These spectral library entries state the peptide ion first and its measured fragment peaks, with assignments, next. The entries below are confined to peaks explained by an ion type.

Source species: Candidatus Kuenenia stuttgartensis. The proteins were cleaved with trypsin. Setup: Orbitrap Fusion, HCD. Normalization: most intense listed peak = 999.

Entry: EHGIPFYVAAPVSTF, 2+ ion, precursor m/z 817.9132
```
(136.076, 212) immonium Y
(166.087, 203) y1
(266.151, 233) int(PVS-H2O)
(267.135, 208) y2
(284.162, 214) int(PVS)
(324.132, 356) b3
(408.194, 154) int(PFY)
(409.221, 221) a4
(437.217, 377) b4
(472.239, 264) b8(2+)
(507.758, 267) b9(2+)
(550.289, 626) y5
(649.338, 242) int(PFYVAA)
(844.403, 300) b7
(943.472, 286) b8
(1014.509, 441) b9
(1085.547, 999) b10
```
Match confidence: high, 98%

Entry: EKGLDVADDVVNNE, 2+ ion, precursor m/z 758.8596
```
(148.061, 163) y1
(214.120, 168) int(VN)
(215.104, 103) int(DV)
(229.094, 337) int(NN)
(240.136, 260) b2-H2O
(245.078, 370) y2-NH3
(258.146, 109) b2
(262.105, 615) y2
(286.141, 126) int(GLD)
(302.100, 173) int(ADD)
(330.131, 135) int(DDV)
(359.122, 590) y3-NH3
(376.148, 455) y3
(401.169, 242) int(DVAD)
(410.242, 113) b4-H2O
(428.252, 107) b4
(458.190, 126) y4-NH3
(472.224, 108) b9(2+)
(475.217, 99) y4
(525.269, 274) b5-H2O
(543.280, 192) b5
(624.338, 333) b6-H2O
(642.349, 286) b6
(695.376, 127) b7-H2O
(713.386, 152) b7
(810.403, 182) b8-H2O
(828.414, 170) b8
(925.431, 285) b9-H2O
(943.441, 602) b9
(1014.513, 128) a10
(1024.500, 392) b10-H2O
(1042.510, 999) b10
(1123.568, 182) b11-H2O
(1141.579, 543) b11
(1255.623, 246) b12
```
Match confidence: high, 99%

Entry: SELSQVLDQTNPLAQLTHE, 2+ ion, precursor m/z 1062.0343
```
(201.124, 106) int(LS)
(216.099, 216) int(SQ)
(217.083, 402) b2
(285.121, 274) y2
(311.173, 106) int(LSQ-H2O)
(315.168, 180) int(SQV)
(329.184, 156) int(LSQ)
(330.168, 329) b3
(386.169, 264) y3
(399.190, 139) b4-H2O
(417.200, 123) b4
(428.253, 122) int(LSQV)
(499.254, 239) y4
(527.249, 242) b5-H2O
(545.258, 137) b5
(609.301, 94) y5-H2O
(610.286, 156) y5-NH3
(616.333, 93) a6
(626.318, 213) y11(2+)
(627.314, 302) y5
(644.328, 410) b6
(698.351, 408) y6
(757.413, 109) b7
(908.489, 999) y8
(1022.531, 421) y9
(1123.580, 468) y10
(1234.612, 201) y11-NH3
(1251.640, 233) y11
(1348.658, 92) y12-H2O
(1366.666, 642) y12
(1479.751, 759) y13
(1578.820, 313) y14
```
Match confidence: high, 99%

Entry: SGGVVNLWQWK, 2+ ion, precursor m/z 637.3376
```
(129.103, 274) y1-H2O
(130.087, 63) y1-NH3
(145.062, 152) b2
(147.114, 120) y1
(159.093, 137) immonium W
(186.125, 43) int(VN-CO)
(202.083, 673) b3
(214.120, 146) int(VN)
(228.136, 70) int(NL)
(273.157, 821) a4
(283.141, 51) b4-H2O
(301.152, 568) b4
(315.147, 195) int(WQ)
(316.167, 50) y2-NH3
(327.204, 125) int(VNL)
(333.194, 444) y2
(372.226, 88) a5
(382.210, 42) b5-H2O
(400.221, 81) b5
(414.216, 118) int(NLW)
(428.232, 63) int(LWQ)
(443.242, 190) y3-H2O
(444.226, 241) y3-NH3
(461.253, 241) y3
(497.238, 87) b6-NH3
(513.285, 65) int(VNLW)
(542.275, 96) int(NLWQ)
(627.350, 76) b7
(647.333, 567) y4
(760.418, 300) y5
(857.435, 99) y6-NH3
(874.462, 815) y6
(956.503, 78) y7-NH3
(973.531, 999) y7
(1072.600, 45) y8
(1129.623, 53) y9
```
Match confidence: high, 99%